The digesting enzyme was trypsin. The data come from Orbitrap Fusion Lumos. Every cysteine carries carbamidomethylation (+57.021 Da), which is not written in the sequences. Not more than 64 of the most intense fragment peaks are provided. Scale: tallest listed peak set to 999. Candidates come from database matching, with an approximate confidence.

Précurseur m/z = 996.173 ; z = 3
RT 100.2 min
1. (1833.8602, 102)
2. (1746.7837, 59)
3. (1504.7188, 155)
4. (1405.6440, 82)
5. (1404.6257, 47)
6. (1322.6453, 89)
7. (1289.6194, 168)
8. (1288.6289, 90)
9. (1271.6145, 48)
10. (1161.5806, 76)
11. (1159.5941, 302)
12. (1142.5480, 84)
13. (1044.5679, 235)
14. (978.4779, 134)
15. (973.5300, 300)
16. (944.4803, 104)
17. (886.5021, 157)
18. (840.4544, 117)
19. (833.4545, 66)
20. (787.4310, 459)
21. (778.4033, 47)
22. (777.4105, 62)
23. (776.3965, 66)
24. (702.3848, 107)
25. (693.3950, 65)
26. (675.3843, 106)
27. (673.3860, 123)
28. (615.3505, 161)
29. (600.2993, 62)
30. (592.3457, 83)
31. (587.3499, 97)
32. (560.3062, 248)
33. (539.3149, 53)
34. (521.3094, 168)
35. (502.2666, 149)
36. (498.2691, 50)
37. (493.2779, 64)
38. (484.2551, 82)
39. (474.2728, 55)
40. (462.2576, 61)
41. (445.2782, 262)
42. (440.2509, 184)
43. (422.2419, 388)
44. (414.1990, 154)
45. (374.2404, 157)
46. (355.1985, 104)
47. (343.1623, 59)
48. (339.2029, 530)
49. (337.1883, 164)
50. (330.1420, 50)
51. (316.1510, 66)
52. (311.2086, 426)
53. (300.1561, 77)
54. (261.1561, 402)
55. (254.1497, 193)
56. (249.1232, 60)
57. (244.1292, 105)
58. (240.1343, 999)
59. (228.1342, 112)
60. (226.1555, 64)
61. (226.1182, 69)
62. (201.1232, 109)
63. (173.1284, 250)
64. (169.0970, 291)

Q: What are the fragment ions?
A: 261.1561: y2 +NK | 374.2404: y3 +I | 445.2782: y4 +A | 560.3062: y5 +D | 673.3860: y6 +L | 787.4310: y7 +N | 886.5021: y8 +V | 973.5300: y9 +S | 1044.5679: y10 +A | 1159.5941: y11 +D | 1288.6289: y12 +E | 1504.7188: y14 +SE | 1833.8602: y18 | 201.1232: b2 +TV | 440.2509: b5 +PAA | 539.3149: b6 +V | 693.3950: b8 +PG | 244.1292: y2-NH3 | 1271.6145: y12-NH3 | 422.2419: b5-H2O | 521.3094: b6-H2O | 675.3843: b8-H2O | 173.1284: a2 | 169.0970: int(PA) | 228.1342: int(NL) | 240.1343: int(PAA) | 249.1232: int(TF) | 254.1497: int(VPG) | 300.1561: int(LDA) | 330.1420: int(SGGQ) | 339.2029: int(VPAA) | 343.1623: int(NLD) | 355.1985: int(PGVT) | 414.1990: int(NLDA) | 493.2779: int(PAAVPG) | 502.2666: int(PGVTF) | 615.3505: int(PGVTFL)

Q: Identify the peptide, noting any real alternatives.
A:
  TVPAAVPGVTFLSGGQSEEDASVNLDAINK: 0.99

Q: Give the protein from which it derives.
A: Fructose-bisphosphate aldolase (g.16778, A0A1B6GBI6, Cuerna arida), residues 124 to 153.

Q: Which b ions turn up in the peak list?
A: b2, b5, b6 and b8.

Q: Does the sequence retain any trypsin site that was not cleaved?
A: None were missed.